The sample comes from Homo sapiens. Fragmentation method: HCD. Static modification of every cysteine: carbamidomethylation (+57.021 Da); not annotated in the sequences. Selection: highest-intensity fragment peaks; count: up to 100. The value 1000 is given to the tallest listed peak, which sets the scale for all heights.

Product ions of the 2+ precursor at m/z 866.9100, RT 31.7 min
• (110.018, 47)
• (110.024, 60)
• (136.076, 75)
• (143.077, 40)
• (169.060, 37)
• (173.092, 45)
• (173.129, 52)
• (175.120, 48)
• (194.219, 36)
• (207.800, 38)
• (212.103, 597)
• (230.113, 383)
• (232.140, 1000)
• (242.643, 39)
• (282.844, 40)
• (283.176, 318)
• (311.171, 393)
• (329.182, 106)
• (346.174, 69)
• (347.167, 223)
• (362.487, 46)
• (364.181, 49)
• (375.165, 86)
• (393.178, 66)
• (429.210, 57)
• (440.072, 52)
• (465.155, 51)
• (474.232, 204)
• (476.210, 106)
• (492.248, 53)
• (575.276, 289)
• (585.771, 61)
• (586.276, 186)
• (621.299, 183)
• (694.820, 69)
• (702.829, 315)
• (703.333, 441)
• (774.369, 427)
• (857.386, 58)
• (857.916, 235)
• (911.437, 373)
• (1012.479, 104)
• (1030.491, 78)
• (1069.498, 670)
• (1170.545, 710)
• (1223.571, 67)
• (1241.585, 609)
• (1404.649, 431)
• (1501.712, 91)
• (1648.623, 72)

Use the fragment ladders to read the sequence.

Since the precursor at m/z 866.9100 has charge 2+, its neutral mass is 1731.805 Da.

y ions in order from the C-terminus, measured from water plus a proton (19.018):
y1 175.120: +156.102 = R
y2 232.140: +57.020 = G
y3 347.167: +115.027 = D
y4 476.210: +129.043 = E
y5 575.276: +99.066 = V
y6 703.333: +128.057 = Q
y7 774.369: +71.036 = A
y8 911.437: +137.068 = H
y9 1012.479: +101.042 = T
y10 1069.498: +57.019 = G
y11 1170.545: +101.047 = T
y12 1241.585: +71.040 = A
y13 1404.649: +163.064 = Y
What is left from the last y ion to MH+: 328.16 = a stretch of undetermined residues

b ladder (N-terminus first), start = proton (1.007):
b 230.113: +229.106 = a gap that may be Q + T (this step gives no order)
b 329.182: +99.069 = V
b 492.248: +163.066 = Y
b 1030.491: +538.243 = a stretch of undetermined residues

Partial sequence: [229.106 Da]VYATGTHAQVEDGR.

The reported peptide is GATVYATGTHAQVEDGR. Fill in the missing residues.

GAT weighs 229.106, for the gap of 229.106.
The peptide's calculated mass is 1731.818 Da.

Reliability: strong, 90%
What each peak is: 136.08 (imm. Y), 173.09 (internal AT), 175.12 (y(1)), 212.10 (b(3)-H2O), 230.11 (b(3)), 232.14 (y(2)), 311.17 (b(4)-H2O), 329.18 (b(4)), 347.17 (y(3)), 393.18 (internal YATG), 474.23 (b(5)-H2O), 476.21 (y(4)), 492.25 (b(5)), 575.28 (y(5)), 585.77 (y(11)²⁺), 621.30 (y(12)²⁺), 702.83 (y(13)²⁺), 703.33 (y(6)), 774.37 (y(7)), 857.92 (precursor-H2O²⁺), 911.44 (y(8)), 1012.48 (y(9)), 1030.49 (b(11)), 1069.50 (y(10)), 1170.55 (y(11)), 1223.57 (y(12)-H2O), 1241.59 (y(12)), 1404.65 (y(13)), 1501.71 (b(15))